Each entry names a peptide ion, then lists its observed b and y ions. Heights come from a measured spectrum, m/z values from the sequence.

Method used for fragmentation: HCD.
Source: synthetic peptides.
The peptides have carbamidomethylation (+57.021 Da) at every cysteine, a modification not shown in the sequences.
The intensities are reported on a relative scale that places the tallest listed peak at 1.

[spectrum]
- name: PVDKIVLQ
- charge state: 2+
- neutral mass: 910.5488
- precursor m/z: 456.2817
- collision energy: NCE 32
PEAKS
147.076=1.000 [y1]
197.128=0.150 [b2]
260.160=0.290 [y2]
312.155=0.100 [b3]
358.221=0.030 [y6(2+)]
359.229=0.030 [y3]
440.250=0.170 [b4]
553.334=0.140 [b5]
652.403=0.150 [b6]
715.435=0.100 [y6]
765.487=0.060 [b7]
814.503=0.030 [y7]

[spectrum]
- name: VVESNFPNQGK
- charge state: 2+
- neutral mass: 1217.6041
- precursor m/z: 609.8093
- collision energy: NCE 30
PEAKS
147.113=0.030 [y1]
199.144=0.620 [b2]
204.134=0.110 [y2]
328.187=0.100 [b3]
332.193=0.070 [y3]
446.236=0.070 [y4]
510.741=0.010 [y9(2+)]
529.262=0.030 [b5]
543.289=1.000 [y5]
676.330=0.050 [b6]
690.357=0.290 [y6]
804.400=0.170 [y7]
891.432=0.490 [y8]
1020.474=0.890 [y9]
1119.543=0.090 [y10]

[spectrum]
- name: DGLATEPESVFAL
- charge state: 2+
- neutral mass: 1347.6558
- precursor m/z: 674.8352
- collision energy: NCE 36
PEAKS
132.102=0.810 [y1]
173.056=0.080 [b2]
203.139=1.000 [y2]
286.140=0.770 [b3]
350.207=0.150 [y3]
357.177=0.280 [b4]
449.276=0.010 [y4]
458.225=0.090 [b5]
587.267=0.250 [b6]
762.403=0.180 [y7]
813.362=0.040 [b8]
900.395=0.070 [b9]
999.463=0.110 [b10]
1146.531=0.030 [b11]